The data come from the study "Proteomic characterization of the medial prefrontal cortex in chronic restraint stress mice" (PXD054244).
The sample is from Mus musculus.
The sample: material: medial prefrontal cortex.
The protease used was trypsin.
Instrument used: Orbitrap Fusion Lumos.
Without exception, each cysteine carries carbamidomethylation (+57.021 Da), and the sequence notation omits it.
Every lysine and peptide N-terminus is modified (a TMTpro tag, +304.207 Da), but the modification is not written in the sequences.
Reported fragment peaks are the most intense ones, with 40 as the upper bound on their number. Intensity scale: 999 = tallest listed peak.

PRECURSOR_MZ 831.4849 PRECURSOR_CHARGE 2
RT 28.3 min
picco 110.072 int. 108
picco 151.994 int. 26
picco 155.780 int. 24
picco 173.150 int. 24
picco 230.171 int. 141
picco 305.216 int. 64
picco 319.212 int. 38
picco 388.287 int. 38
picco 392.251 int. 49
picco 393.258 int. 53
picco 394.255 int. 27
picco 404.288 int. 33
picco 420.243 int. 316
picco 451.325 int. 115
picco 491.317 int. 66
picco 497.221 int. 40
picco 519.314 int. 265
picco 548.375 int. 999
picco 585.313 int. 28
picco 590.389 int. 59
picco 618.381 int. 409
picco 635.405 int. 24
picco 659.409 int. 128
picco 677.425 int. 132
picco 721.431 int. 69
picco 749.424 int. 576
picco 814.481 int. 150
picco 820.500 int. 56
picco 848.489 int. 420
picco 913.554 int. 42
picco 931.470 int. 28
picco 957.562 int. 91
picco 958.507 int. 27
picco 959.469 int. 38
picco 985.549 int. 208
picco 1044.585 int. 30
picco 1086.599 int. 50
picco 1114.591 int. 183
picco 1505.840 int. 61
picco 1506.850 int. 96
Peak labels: H immonium = 110.072, tag ion = 305.216, a1 = 392.251, b1 = 420.243, y1 = 451.325, a2 = 491.317, int. MVHE = 497.221, b2 = 519.314, y2 = 548.375, a3 = 590.389, b3 = 618.381, y3-H2O = 659.409, y3 = 677.425, a4 = 721.431, b4 = 749.424, y4 = 814.481, a5 = 820.500, b5 = 848.489, y5 = 913.554, a6 = 957.562, b6 = 985.549, y6 = 1044.585, a7 = 1086.599, b7 = 1114.591
Putative peptide: DVVMVHEPK
Conf.: 99%
Share of listed intensity explained: 87%; Cleavages seen: 8 of 8; Observed mass: 1660.955 Da